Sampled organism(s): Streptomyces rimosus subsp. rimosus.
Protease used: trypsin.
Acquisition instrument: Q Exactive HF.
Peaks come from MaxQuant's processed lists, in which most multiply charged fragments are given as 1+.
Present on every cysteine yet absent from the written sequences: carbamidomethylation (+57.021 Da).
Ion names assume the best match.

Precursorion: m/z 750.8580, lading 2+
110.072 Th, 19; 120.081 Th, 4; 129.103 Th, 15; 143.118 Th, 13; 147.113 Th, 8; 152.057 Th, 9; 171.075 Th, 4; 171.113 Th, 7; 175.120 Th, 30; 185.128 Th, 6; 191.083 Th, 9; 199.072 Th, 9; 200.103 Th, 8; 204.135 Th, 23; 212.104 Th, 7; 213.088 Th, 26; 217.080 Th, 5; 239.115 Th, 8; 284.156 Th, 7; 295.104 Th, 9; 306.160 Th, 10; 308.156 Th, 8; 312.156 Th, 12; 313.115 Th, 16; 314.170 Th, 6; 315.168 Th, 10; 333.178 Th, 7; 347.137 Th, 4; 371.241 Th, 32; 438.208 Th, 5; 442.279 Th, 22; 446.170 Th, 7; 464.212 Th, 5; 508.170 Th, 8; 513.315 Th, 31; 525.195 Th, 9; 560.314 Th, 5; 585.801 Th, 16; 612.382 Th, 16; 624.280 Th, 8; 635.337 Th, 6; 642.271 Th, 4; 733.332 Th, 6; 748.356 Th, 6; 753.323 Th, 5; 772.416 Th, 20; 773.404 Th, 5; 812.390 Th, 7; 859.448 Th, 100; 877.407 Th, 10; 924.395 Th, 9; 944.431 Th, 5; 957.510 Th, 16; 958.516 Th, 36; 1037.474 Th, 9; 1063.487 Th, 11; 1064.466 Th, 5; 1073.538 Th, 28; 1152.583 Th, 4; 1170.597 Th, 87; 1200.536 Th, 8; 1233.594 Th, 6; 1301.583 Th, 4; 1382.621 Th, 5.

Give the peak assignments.
y1 175.120
y3 371.241
y4 442.279
y5 513.315
y6 612.382
y7 772.416
y8 859.448
y9 958.516
y10 1073.538
y11 1170.597
y11^2 585.801
b2 217.080
b6 642.271
y11-H2O 1152.583
b2-H2O 199.072
b3-H2O 313.115
b5-H2O 525.195
int. VA-CO 143.118
int. VA 171.113
int. NP 212.104
int. PD 213.088
int. PDV 312.156
int. VSC 347.137

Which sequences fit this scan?
1. ESNPDVSCVAAPVR (very high, 99%)

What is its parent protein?
Pectin degradation repressor protein KdgR (kdgR2, A0ABY3ZBB6), residues 196 to 209.

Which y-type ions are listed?
y1, y3, y4, y5, y6, y7, y8, y9, y10 and y11.